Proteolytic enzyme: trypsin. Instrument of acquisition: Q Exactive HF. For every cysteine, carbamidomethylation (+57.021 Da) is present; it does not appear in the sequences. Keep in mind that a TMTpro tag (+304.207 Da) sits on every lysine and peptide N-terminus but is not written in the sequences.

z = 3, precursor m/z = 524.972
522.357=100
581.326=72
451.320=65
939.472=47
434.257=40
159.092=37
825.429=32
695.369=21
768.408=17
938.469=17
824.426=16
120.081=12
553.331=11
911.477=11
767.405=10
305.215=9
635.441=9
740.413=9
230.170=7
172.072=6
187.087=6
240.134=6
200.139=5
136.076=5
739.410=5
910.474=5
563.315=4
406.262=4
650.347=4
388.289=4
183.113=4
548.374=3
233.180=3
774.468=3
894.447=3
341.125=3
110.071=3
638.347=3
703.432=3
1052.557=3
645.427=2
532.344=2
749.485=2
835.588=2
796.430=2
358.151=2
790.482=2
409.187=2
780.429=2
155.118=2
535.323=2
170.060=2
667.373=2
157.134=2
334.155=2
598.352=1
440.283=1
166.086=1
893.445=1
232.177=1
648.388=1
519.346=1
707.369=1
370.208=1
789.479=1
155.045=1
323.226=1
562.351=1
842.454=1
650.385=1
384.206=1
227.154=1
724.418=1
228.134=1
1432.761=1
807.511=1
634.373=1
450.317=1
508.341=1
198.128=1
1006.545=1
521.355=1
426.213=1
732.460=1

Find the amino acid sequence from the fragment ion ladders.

The neutral mass is 1571.894 Da for the 3+ precursor at m/z 524.972.

y series, reading in from the C-terminus, initial value water plus a proton (19.018):
y1 451.320: +432.302 = K(+304.21)
y2 522.357: +71.037 = A
y3 635.441: +113.084 = L/I
y4 749.485: +114.044 = N
Subtract the last y ion from the whole peptide (MH+): 823.42 = a gap (residues unknown)

b ions read from the N-terminal end; the starting point is a proton (1.007):
b1 434.257: +433.250 = E with the terminal +304.21
b2 581.326: +147.069 = F
b3 767.405: +186.079 = W
b4 824.426: +57.021 = G
b5 938.469: +114.043 = N
How far from the last b ion to MH+ minus water? 616.42 = a gap (residues unknown)

Matched to EFWGNIAK, 1571.896 Da calc. The mass differences alone cannot distinguish L from I.

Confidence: almost certain
Identified fragments: [(120.081, "immonium F"), (159.092, "immonium W"), (172.072, "int(GN)"), (200.139, "int(NI-CO)"), (228.134, "int(NI)"), (305.215, "whole tag"), (334.155, "int(FW)"), (358.151, "int(WGN)"), (406.262, "a(1)+"), (434.257, "b(1)+"), (451.320, "y(1)+"), (522.357, "y(2)+"), (553.331, "a(2)+"), (563.315, "b(2)-H2O+"), (581.326, "b(2)+"), (635.441, "y(3)+"), (732.460, "y(4)-NH3+"), (739.410, "a(3)+"), (749.485, "y(4)+"), (767.405, "b(3)+"), (789.479, "y(5)-NH3+"), (796.430, "a(4)+"), (824.426, "b(4)+"), (910.474, "a(5)+"), (938.469, "b(5)+")]